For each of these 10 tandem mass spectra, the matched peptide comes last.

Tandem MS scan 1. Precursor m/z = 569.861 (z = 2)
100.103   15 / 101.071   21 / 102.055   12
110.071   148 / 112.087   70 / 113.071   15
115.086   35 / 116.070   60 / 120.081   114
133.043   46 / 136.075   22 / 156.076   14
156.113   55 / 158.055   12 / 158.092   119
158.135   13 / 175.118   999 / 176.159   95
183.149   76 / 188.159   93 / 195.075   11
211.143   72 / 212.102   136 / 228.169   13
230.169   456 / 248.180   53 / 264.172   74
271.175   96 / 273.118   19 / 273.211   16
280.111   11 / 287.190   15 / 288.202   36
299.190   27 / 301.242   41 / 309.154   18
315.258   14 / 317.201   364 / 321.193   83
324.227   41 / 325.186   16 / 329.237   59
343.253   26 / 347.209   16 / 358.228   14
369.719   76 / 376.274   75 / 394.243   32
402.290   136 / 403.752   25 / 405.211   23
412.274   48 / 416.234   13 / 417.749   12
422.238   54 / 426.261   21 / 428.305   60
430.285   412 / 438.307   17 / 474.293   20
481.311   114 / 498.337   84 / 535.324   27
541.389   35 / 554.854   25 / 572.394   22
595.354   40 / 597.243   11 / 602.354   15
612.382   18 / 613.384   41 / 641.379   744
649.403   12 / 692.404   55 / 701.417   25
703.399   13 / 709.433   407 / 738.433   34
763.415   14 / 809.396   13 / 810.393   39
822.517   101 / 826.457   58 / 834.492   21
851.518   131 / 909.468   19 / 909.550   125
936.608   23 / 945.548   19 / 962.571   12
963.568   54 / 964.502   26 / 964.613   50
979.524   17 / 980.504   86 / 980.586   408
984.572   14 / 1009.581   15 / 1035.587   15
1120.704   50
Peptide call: (tmt)-SIPNPLLR, 0.99
Organism: Nematostella vectensis
Precursor neutral mass: 1137.707 Da
Identified fragments: 175.12 = y1, 641.38 = b4, 230.17 = intact tag, 430.29 = b2, 709.43 = y6, 317.20 = b1, 212.10 = int PN, 402.29 = a2, 851.52 = b6, 158.09 = y1-NH3, 481.31 = y4-NH3, 822.52 = y7, 271.18 = y2-NH3, 498.34 = y4, 183.15 = int IP-CO, 211.14 = int IP, 112.09 = imm(R-NH3), 692.40 = y6-NH3, 422.24 = int IPNP, 412.27 = b2-H2O, 613.38 = a4, 324.23 = int PLL, 595.35 = y5-NH3, 288.20 = y2, 738.43 = b5, 535.32 = int PNPLL, 834.49 = b6-NH3, 612.38 = y5, 309.15 = int PNP, 325.19 = int IPN

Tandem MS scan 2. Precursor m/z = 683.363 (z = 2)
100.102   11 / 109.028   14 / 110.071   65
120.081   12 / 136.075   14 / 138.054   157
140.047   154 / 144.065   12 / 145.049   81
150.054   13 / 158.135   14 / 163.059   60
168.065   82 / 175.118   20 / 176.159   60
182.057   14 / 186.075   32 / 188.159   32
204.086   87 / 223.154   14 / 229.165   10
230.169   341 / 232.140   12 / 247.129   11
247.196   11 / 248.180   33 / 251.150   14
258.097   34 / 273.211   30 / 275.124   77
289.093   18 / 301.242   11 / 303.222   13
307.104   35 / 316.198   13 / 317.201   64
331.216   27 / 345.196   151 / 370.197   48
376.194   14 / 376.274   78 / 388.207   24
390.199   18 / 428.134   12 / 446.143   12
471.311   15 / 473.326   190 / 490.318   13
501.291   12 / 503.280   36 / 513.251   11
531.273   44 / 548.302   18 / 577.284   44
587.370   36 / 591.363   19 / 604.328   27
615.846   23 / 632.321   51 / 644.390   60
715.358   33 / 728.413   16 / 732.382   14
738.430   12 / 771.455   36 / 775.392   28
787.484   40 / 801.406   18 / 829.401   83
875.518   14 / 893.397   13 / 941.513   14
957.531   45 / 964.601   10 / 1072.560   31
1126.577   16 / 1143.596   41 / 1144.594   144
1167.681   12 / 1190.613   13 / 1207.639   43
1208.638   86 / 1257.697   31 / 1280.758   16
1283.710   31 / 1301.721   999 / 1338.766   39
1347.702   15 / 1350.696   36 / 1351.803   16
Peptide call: (tmt)-DWTM(ox)NPK(tmt), 0.99
Organism: Nematostella vectensis
Precursor neutral mass: 1364.711 Da
Identified fragments: 230.17 = intact tag, 473.33 = y2, 345.20 = b1, 829.40 = b5-CH4SO, 376.27 = y1, 317.20 = a1, 632.32 = b3, 957.53 = y6-CH4SO, 531.27 = b2, 587.37 = y3, 503.28 = a2, 771.46 = y5-CH4SO, 715.36 = b4-CH4SO, 604.33 = a3, 893.40 = b5

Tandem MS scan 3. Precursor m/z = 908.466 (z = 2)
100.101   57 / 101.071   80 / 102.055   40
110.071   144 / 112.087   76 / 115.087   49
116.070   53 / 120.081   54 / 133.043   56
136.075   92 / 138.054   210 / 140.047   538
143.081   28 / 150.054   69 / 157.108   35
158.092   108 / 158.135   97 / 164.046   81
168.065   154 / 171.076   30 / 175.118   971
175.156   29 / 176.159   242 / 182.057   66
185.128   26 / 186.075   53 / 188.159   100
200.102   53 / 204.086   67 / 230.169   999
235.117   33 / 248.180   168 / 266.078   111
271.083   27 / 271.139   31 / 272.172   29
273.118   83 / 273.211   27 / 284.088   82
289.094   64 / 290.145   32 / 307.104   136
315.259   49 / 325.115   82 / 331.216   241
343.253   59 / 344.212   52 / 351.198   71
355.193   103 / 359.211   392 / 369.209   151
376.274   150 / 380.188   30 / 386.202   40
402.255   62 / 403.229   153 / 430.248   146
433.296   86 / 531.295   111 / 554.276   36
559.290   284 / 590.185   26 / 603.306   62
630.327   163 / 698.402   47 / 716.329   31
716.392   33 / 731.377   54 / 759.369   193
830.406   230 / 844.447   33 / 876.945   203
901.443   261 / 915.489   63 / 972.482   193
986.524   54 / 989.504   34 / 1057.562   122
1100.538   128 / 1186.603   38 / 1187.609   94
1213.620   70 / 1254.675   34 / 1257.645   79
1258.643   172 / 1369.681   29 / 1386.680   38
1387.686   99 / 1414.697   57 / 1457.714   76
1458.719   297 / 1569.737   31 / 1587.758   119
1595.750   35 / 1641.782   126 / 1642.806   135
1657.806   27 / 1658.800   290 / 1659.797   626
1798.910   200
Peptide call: (tmt)-EAEAEAAAQIAELDR, 0.99
Organism: Nematostella vectensis
Precursor neutral mass: 1814.917 Da
Identified fragments: 230.17 = intact tag, 175.12 = y1, 359.21 = b1, 559.29 = b3, 901.44 = b7, 331.22 = a1, 830.41 = b6, 972.48 = b8, 759.37 = b5, 630.33 = b4, 403.23 = y3, 430.25 = b2, 1100.54 = b9, 1057.56 = y10, 531.30 = a3, 158.09 = y1-NH3, 273.12 = y2-NH3, 101.07 = imm(Q), 1257.65 = y12, 1457.71 = y14, 112.09 = imm(R-NH3), 1213.62 = b10, 915.49 = y8, 402.26 = a2, 603.31 = y5, 986.52 = y9, 731.38 = a5, 102.06 = imm(E), 386.20 = y3-NH3, 1386.68 = y13, 1186.60 = y11, 157.11 = y1-H2O, 844.45 = y7, 716.39 = y6, 290.15 = y2, 271.14 = int AAQ

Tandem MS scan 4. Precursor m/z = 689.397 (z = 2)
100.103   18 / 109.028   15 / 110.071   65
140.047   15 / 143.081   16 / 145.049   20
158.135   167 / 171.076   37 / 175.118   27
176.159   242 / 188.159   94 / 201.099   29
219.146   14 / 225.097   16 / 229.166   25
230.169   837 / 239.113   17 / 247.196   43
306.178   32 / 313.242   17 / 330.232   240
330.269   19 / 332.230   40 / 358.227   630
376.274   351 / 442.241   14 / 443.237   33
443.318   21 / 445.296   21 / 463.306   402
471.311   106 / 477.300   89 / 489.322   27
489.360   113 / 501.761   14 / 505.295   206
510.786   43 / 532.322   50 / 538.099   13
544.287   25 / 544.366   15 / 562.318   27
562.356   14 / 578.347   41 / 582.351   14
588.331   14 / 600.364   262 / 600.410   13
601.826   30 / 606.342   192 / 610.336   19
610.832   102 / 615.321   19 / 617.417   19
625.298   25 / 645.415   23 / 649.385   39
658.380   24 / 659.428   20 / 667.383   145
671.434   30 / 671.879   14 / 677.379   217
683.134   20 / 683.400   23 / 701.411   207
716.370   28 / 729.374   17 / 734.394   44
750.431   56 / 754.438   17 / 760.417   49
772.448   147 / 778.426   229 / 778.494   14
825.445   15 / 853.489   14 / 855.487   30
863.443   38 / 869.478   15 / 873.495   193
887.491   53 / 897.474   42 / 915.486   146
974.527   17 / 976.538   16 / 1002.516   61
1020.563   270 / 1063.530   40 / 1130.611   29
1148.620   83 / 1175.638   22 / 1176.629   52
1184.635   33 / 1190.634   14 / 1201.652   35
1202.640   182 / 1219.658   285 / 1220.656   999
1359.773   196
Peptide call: (tmt)-QFTATHSK(tmt), 0.99
Organism: Nematostella vectensis
Precursor neutral mass: 1376.779 Da
Identified fragments: 230.17 = intact tag, 358.23 = b1, 463.31 = y2, 376.27 = y1, 1020.56 = y7, 600.36 = y3, 330.23 = a1, 778.43 = b5, 677.38 = b4, 701.41 = y4, 505.30 = b2, 873.50 = y6, 606.34 = b3, 772.45 = y5, 915.49 = b6, 477.30 = a2, 110.07 = imm(H), 1002.52 = b7, 750.43 = a5, 887.49 = a6, 760.42 = b5-H2O, 510.79 = y7 2+, 897.47 = b6-H2O, 578.35 = a3, 649.39 = a4, 855.49 = y6-H2O, 683.40 = y4-H2O, 445.30 = y2-H2O, 754.44 = y5-H2O, 974.53 = a7, 239.11 = int TH, 225.10 = int HS, 501.76 = b7 2+, 582.35 = y3-H2O, 588.33 = b3-H2O

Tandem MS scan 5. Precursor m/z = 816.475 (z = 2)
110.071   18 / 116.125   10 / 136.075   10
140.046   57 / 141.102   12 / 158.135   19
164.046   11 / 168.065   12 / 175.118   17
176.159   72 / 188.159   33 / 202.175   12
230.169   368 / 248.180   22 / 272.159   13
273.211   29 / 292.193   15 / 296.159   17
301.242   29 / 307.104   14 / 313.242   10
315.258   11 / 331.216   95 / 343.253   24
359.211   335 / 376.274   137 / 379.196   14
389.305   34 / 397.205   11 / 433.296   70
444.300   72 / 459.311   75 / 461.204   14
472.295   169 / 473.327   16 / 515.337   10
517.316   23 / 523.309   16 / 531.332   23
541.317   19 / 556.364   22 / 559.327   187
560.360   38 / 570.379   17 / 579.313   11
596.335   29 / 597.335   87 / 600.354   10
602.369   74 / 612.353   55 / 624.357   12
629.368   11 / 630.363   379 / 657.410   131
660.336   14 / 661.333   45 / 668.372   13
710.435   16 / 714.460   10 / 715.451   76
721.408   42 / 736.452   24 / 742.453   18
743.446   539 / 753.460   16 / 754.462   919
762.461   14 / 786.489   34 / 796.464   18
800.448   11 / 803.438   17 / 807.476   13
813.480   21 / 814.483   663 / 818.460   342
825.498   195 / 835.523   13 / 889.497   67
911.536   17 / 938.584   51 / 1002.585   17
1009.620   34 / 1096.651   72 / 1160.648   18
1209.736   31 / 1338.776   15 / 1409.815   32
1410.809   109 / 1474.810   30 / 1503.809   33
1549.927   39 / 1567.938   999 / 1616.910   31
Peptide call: (tmt)-EISALAPPTM(ox)K(tmt), 0.99
Precursor neutral mass: 1630.935 Da
Identified fragments: 754.46 = y5-CH4SO, 814.48 = b6, 743.45 = b5, 630.36 = b4, 230.17 = intact tag, 818.46 = y5, 359.21 = b1, 825.50 = y6-CH4SO, 559.33 = b3, 472.30 = b2, 376.27 = y1, 657.41 = y4-CH4SO, 331.22 = a1, 715.45 = a5, 459.31 = y2-CH4SO, 602.37 = a4, 444.30 = a2, 1096.65 = y9-CH4SO, 889.50 = y6, 612.35 = b4-H2O, 938.58 = y7-CH4SO, 721.41 = y4, 560.36 = y3-CH4SO, 1009.62 = y8-CH4SO, 786.49 = a6, 1209.74 = y10-CH4SO, 531.33 = a3, 541.32 = b3-H2O, 1160.65 = y9, 1002.59 = y7, 296.16 = int PPT, 911.54 = b7, 523.31 = y2, 272.16 = int ISA, 624.36 = y3, 800.45 = y5-H2O

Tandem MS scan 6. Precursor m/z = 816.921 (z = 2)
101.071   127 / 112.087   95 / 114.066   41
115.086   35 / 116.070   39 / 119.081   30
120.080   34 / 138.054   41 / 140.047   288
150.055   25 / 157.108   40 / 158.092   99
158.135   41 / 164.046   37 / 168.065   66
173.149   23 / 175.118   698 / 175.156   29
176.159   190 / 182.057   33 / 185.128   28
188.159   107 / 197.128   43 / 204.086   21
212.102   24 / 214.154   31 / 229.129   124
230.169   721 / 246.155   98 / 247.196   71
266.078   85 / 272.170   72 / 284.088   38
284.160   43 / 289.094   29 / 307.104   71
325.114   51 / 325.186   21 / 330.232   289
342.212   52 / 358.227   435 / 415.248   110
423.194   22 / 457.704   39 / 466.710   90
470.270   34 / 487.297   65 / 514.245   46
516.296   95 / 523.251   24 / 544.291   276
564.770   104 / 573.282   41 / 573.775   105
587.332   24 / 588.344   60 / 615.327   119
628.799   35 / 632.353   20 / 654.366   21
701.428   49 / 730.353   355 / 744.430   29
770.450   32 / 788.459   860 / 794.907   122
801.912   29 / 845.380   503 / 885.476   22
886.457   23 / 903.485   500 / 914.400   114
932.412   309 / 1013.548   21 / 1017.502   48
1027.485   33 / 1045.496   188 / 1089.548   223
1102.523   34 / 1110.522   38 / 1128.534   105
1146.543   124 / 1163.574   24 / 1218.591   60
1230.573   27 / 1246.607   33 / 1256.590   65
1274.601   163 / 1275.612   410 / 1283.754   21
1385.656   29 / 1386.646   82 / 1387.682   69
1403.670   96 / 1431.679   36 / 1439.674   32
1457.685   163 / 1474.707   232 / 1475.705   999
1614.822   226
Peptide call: (tmt)-QGEADDSLTQIAR, 0.99
Organism: Nematostella vectensis
Precursor neutral mass: 1631.827 Da
Identified fragments: 788.46 = y7, 230.17 = intact tag, 175.12 = y1, 845.38 = b6, 903.49 = y8, 358.23 = b1, 1275.61 = y12, 730.35 = b5, 932.41 = b7, 330.23 = a1, 544.29 = b3, 1089.55 = y10, 1045.50 = b8, 1274.60 = b10, 101.07 = imm(Q), 1146.54 = b9, 229.13 = y2-NH3, 615.33 = b4, 914.40 = b7-H2O, 415.25 = b2, 1128.53 = b9-H2O, 158.09 = y1-NH3, 246.16 = y2, 516.30 = a3, 112.09 = imm(R-NH3), 1387.68 = b11, 487.30 = y4, 1256.59 = b10-H2O, 588.34 = y5, 1218.59 = y11, 342.21 = y3-NH3, 701.43 = y6, 1017.50 = a8, 157.11 = y1-H2O, 470.27 = y4-NH3, 1246.61 = a10, 1027.49 = b8-H2O, 770.45 = y7-H2O, 185.13 = int IA, 587.33 = a4, 886.46 = y8-NH3, 885.48 = y8-H2O

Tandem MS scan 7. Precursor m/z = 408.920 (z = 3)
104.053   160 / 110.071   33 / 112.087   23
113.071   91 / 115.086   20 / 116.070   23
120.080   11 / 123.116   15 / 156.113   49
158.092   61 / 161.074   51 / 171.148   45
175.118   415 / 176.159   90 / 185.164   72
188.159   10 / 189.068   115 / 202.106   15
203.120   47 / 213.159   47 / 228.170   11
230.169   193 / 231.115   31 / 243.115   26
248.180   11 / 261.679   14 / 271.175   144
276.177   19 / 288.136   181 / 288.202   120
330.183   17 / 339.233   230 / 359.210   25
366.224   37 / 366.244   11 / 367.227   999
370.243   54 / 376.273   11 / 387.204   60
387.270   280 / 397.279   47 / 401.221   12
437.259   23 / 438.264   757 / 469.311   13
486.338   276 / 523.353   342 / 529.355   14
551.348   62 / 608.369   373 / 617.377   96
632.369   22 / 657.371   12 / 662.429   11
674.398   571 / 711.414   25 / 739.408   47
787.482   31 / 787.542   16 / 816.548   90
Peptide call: (tmt)-HAIGMVVIR, 0.99
Organism: Nematostella vectensis
Precursor neutral mass: 1223.738 Da
Identified fragments: 367.23 = b1, 438.26 = b2, 674.40 = y6, 175.12 = y1, 608.37 = b4, 523.35 = a3, 387.27 = y3, 486.34 = y4, 339.23 = a1, 230.17 = intact tag, 288.14 = int GMV, 104.05 = imm(M), 271.18 = y2-NH3, 288.20 = y2, 189.07 = int GM, 617.38 = y5, 185.16 = int VI-CO, 551.35 = b3, 158.09 = y1-NH3, 387.20 = int GMVV, 370.24 = y3-NH3, 161.07 = int GM-CO, 213.16 = int VI, 739.41 = b5, 203.12 = int MV-CO, 110.07 = imm(H), 231.12 = int MV, 787.48 = y7, 711.41 = a5, 112.09 = imm(R-NH3), 276.18 = b3 2+, 330.18 = int MVV, 469.31 = y4-NH3, 401.22 = int IGMV, 657.37 = y6-NH3

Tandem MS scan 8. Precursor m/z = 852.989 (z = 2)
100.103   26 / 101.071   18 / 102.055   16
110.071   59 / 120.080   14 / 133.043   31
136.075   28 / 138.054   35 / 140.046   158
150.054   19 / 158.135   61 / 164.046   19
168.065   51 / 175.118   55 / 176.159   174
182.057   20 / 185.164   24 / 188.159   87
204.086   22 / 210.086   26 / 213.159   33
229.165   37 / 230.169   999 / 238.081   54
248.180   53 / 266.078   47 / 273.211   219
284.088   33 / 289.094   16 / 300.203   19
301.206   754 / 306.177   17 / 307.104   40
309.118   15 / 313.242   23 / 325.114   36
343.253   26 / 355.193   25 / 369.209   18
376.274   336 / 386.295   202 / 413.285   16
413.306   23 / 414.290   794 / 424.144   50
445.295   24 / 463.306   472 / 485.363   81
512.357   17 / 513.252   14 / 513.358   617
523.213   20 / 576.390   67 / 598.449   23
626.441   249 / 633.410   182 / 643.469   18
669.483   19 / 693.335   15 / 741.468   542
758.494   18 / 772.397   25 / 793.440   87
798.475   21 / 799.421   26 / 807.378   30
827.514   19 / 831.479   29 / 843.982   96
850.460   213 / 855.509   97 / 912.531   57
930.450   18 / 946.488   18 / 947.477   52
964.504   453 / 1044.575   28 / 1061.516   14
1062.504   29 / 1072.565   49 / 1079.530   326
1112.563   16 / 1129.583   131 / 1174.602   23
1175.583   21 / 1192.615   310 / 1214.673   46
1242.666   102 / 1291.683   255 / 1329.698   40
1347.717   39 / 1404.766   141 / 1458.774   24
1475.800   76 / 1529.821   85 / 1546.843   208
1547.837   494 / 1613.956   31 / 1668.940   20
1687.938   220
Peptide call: (tmt)-AIVLDNGC(cam)GISK(tmt), 0.99
Organism: Nematostella vectensis
Precursor neutral mass: 1703.963 Da
Identified fragments: 230.17 = intact tag, 414.29 = b2, 301.21 = b1, 513.36 = b3, 741.47 = b5, 463.31 = y2, 964.50 = y7, 376.27 = y1, 1079.53 = y8, 1192.62 = y9, 1291.68 = y10, 626.44 = b4, 273.21 = a1, 850.46 = y6, 386.30 = a2, 633.41 = y4, 1404.77 = y11, 1129.58 = b9, 1242.67 = b10, 855.51 = b6, 843.98 = precursor-H2O 2+, 793.44 = y5, 485.36 = a3, 576.39 = y3, 912.53 = b7, 947.48 = y7-NH3, 1072.57 = b8, 1214.67 = a10, 1329.70 = b11, 213.16 = int IV, 133.04 = imm(C(cam)), 1062.50 = y8-NH3, 185.16 = int IV-CO, 445.30 = y2-H2O, 598.45 = a4, 1174.60 = y9-H2O, 1175.58 = y9-NH3, 827.51 = a6, 946.49 = y7-H2O, 1112.56 = b9-NH3, 1061.52 = y8-H2O

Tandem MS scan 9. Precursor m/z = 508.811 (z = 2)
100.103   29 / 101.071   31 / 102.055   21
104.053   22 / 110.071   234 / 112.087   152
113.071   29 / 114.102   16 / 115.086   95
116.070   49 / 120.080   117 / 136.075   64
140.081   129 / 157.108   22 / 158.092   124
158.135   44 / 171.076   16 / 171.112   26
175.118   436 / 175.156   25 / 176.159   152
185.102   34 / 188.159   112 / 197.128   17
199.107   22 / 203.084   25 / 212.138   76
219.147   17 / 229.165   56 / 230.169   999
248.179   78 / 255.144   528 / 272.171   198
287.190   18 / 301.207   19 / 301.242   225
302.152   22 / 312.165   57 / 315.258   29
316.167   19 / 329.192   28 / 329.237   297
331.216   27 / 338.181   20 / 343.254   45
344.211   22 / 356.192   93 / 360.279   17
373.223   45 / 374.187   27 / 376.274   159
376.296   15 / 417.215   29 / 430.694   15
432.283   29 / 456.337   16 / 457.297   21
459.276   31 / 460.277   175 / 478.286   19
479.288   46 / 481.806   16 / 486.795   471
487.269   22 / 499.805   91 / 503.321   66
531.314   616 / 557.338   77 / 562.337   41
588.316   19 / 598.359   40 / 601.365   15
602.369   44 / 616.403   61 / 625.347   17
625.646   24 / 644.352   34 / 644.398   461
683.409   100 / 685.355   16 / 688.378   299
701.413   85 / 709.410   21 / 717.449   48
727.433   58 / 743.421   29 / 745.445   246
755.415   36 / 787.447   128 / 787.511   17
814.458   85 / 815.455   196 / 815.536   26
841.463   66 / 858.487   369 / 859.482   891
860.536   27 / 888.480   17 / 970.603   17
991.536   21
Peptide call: (tmt)-VMAITPR, 0.98
Organism: Nematostella vectensis
Precursor neutral mass: 1015.607 Da
Identified fragments: 230.17 = intact tag, 531.31 = b3, 255.14 = y2-NH3, 644.40 = b4, 175.12 = y1, 688.38 = y6, 329.24 = b1, 745.45 = b5, 301.24 = a1, 272.17 = y2, 460.28 = b2, 112.09 = imm(R-NH3), 158.09 = y1-NH3, 356.19 = y3-NH3, 499.81 = precursor-H2O 2+, 557.34 = y5, 503.32 = a3, 616.40 = a4, 727.43 = b5-H2O, 717.45 = a5, 417.22 = int MAIT, 432.28 = a2, 104.05 = imm(M), 157.11 = y1-H2O, 316.17 = int MAI

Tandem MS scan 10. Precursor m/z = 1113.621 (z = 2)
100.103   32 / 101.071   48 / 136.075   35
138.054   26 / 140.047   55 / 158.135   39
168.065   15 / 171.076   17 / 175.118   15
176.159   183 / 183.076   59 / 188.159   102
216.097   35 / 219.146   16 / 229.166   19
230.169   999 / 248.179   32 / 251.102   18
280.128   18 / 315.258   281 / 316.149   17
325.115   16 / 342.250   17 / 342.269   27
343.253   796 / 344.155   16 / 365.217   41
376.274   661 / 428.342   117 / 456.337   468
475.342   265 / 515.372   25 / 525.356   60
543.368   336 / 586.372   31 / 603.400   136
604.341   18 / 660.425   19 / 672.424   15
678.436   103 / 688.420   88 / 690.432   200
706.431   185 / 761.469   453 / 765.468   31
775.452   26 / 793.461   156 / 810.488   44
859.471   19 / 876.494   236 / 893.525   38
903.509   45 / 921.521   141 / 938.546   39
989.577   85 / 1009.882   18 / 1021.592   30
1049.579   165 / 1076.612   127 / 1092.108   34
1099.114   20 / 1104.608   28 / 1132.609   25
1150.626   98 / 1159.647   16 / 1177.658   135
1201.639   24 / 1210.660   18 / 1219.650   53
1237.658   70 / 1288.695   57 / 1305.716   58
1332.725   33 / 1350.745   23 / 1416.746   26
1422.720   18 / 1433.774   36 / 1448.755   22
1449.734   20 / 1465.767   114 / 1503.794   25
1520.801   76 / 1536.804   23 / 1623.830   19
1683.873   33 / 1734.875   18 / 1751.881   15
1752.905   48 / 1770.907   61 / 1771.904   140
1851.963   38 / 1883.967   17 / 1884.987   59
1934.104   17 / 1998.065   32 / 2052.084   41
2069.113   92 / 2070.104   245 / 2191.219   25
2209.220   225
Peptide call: (tmt)-LISYSQQTSIDASQVK(tmt), 0.99
Organism: Nematostella vectensis
Precursor neutral mass: 2225.227 Da
Identified fragments: 230.17 = intact tag, 343.25 = b1, 376.27 = y1, 456.34 = b2, 761.47 = y5, 543.37 = b3, 315.26 = a1, 475.34 = y2, 876.49 = y6, 690.43 = y4, 706.43 = b4, 1049.58 = b7, 793.46 = b5, 921.52 = b6, 603.40 = y3, 1177.66 = y9, 1076.61 = y8, 428.34 = a2, 1465.77 = b11, 678.44 = a4, 1150.63 = b8, 688.42 = b4-H2O, 989.58 = y7, 1520.80 = y12, 1237.66 = b9, 1770.91 = y14, 525.36 = b3-H2O, 1305.72 = y10, 1288.70 = y10-NH3, 1219.65 = b9-H2O, 101.07 = imm(Q), 903.51 = b6-H2O, 893.53 = a6, 1433.77 = y11, 136.08 = imm(Y), 216.10 = int SQ, 1683.87 = y13, 1332.73 = b10-H2O, 765.47 = a5, 586.37 = y3-NH3, 1104.61 = precursor-H2O 2+, 775.45 = b5-H2O, 1416.75 = y11-NH3, 1132.61 = b8-H2O, 515.37 = a3, 1536.80 = b12, 1350.75 = b10, 859.47 = y6-NH3, 1623.83 = b13, 1734.88 = b14-NH3, 251.10 = int SY, 316.15 = int SID, 1883.97 = y15, 1159.65 = y9-H2O, 344.16 = int SQQ, 672.42 = y4-H2O, 1751.88 = b14

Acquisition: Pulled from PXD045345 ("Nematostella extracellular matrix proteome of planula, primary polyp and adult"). Sample source (organism): Nematostella vectensis. The proteins had been digested by trypsin. Mass spectrometer used: Q Exactive.